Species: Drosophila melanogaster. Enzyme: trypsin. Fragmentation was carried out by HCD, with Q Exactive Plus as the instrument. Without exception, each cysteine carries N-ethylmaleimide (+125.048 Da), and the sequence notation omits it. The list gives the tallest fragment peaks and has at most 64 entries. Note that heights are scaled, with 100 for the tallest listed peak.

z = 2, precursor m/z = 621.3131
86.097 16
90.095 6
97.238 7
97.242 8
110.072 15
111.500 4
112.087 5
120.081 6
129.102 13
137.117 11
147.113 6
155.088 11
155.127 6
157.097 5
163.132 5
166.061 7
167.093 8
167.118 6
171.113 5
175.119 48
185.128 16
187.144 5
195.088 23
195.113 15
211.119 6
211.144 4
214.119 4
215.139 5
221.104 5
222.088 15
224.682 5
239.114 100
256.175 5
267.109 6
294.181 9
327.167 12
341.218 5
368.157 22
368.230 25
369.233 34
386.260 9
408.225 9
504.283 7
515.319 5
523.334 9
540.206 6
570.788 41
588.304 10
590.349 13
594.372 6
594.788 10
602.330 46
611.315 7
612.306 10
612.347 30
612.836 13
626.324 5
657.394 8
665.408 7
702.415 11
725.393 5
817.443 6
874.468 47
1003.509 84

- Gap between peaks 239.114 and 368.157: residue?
  Observed 129.043, residue mass 129.043, matched to glutamate (E).

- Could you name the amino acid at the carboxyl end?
  Arginine, symbol R.

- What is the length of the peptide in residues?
  Peptide length = 11 residues.

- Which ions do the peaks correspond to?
  185.128: y1 +R[Label:13C(6)15N(4)], 341.218: y3 +GV, 504.283: y4 +Y, 702.415: y6 +VV, 817.443: y7 +D, 874.468: y8 +G, 1003.509: y9 +E, 570.788: y10^2+ +H, 239.114: b2 +TH, 368.157: b3 +E, 540.206: b5 +GD, 167.118: y1-H2O, 221.104: b2-H2O, 211.119: a2, 612.306: precursor-H2O^2+, 129.102: int(GV-CO), 157.097: int(GV), 267.109: int(HE), 110.072: H immonium

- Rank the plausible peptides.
  * THEGDVVYGVR[Label:13C(6)15N(4)] | near certain, 99%

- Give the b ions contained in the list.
  b2, b3 and b5.

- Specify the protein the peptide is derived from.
  Serendipity locus protein delta (Sry-delta, P07664), residues 358 to 368.